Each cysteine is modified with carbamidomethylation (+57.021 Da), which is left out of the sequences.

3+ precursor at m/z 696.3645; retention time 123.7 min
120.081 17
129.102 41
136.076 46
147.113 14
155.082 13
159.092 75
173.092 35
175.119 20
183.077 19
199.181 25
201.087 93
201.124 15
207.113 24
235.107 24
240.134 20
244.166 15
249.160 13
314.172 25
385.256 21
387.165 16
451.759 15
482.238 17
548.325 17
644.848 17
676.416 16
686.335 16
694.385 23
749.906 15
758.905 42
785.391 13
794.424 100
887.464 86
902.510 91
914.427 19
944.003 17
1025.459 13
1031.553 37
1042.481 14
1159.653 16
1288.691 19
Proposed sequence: EAIWAEVEKEPEKYPLR
Probability: 99%
PTMs: none; Chemical formula: C96H147N23O29; Residues whose order the peaks leave open: E1-A2, P11-E12, P15-L16
Peak assignments: 136.076 immonium Y, 159.092 immonium W, 173.092 a2, 175.119 y1, 183.077 b2-H2O, 201.087 b2, 314.172 b3, 385.256 y3, 387.165 int(WAE), 451.759 y7^2+, 482.238 b4-H2O, 548.325 y4, 644.848 y10^2+, 676.416 y5, 694.385 y11^2+, 749.906 y12-H2O^2+, 758.905 y12^2+, 794.424 y13^2+, 887.464 y14^2+, 902.510 y7, 944.003 y15^2+, 1031.553 y8, 1159.653 y9, 1288.691 y10

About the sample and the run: organism=Homo sapiens. Sample conditions: material: FFPE prostate tissue; extract: whole cell protein extract; method: super-SILAC spike-in, SAX fractionation, Q Exactive. Proteolysis was carried out with trypsin. MS2 fragmentation method: HCD.